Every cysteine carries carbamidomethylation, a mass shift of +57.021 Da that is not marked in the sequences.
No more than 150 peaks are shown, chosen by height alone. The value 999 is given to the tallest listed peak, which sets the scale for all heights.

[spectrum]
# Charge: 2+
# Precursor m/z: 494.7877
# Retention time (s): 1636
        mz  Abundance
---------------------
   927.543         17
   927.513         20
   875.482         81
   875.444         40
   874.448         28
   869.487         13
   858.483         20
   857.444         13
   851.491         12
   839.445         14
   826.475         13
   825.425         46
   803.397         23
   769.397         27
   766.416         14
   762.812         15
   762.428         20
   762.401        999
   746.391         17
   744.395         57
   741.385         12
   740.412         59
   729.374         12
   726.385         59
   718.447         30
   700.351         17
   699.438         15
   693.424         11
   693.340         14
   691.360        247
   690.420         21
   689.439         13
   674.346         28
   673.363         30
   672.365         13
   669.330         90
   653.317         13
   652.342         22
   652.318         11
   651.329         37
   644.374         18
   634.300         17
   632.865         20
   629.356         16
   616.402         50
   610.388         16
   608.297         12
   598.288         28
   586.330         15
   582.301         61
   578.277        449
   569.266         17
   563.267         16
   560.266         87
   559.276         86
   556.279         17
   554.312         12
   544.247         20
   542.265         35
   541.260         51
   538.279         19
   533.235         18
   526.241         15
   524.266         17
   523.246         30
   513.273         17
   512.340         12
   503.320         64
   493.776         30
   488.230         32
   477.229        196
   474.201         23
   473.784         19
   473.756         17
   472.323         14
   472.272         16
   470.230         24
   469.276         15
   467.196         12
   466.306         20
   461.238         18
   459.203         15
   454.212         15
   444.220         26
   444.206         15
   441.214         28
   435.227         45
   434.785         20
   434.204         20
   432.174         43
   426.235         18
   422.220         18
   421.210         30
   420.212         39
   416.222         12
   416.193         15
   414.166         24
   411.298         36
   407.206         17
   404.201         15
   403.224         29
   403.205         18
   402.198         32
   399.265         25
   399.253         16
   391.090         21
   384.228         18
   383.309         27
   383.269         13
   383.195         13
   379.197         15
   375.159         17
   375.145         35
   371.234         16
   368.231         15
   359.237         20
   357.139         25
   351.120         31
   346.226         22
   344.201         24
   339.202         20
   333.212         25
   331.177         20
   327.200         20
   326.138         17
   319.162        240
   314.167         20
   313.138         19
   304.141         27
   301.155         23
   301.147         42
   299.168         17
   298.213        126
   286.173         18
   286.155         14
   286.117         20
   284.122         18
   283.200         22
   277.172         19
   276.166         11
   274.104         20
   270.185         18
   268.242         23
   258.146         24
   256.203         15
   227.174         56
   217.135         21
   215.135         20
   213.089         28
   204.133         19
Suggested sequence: IIAITGTN(+0.98)GK [98%]
PTMs: deamidation on N8
Calculated monoisotopic mass: 987.5601 Da
Matched intensity: 49%
Source protein: UDP-N-acetylmuramoylalanine--D-glutamate ligase (murD, B8H096)
Residues: 118-127
Species: Caulobacter vibrioides
Measured neutral mass: 987.561 Da
Stretches of unproven order: G9-K10
Fragment ions:
y2	204.133
b2	227.174
int(GTN(+0.98))	274.104
int(AIT)	286.173
b3	298.213
y3	319.162
y4-H2O	402.198
y4-H2O M+1	403.205
b4	411.298
y4	420.212
y5	477.229
b5	512.340
y6-H2O	560.266
y6	578.277
y7-H2O	673.363
y7-NH3	674.346
y7	691.360
y8-H2O	744.395
y8	762.401
b9-NH3	825.425
y9	875.482

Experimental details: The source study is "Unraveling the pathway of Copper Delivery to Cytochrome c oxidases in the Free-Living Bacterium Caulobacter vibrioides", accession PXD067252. The sample was sourced from Caulobacter vibrioides NA1000. Recorded for this sample: strain: NA1000; material: whole cells. The peptides result from digestion with trypsin. The instrument used was timsTOF Pro.